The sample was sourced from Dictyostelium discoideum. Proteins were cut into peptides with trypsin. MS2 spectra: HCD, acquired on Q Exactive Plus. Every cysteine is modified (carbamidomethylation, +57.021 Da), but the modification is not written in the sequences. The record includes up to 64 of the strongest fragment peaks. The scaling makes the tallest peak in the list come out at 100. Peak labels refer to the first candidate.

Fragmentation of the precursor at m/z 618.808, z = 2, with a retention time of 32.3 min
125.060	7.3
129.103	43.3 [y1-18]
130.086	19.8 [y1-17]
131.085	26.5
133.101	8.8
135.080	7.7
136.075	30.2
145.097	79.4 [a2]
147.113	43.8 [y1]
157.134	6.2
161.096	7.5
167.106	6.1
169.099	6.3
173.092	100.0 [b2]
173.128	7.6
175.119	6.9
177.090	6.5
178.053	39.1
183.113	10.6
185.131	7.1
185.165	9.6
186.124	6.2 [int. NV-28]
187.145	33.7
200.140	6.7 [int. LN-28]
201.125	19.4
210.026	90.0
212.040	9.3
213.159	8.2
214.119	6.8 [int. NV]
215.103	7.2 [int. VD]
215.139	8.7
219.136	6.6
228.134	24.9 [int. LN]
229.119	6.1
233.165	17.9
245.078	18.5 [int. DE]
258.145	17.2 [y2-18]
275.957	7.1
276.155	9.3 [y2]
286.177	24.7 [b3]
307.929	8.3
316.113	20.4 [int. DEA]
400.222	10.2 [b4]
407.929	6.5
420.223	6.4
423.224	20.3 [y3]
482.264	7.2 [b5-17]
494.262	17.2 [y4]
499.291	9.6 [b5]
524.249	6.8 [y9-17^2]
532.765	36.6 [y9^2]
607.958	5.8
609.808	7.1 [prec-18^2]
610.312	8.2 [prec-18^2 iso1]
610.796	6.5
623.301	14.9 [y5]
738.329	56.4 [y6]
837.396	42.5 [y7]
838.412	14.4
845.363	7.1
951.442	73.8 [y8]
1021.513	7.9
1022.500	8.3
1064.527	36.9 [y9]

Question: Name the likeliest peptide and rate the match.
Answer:
1) TALNVDEAFEK (99%)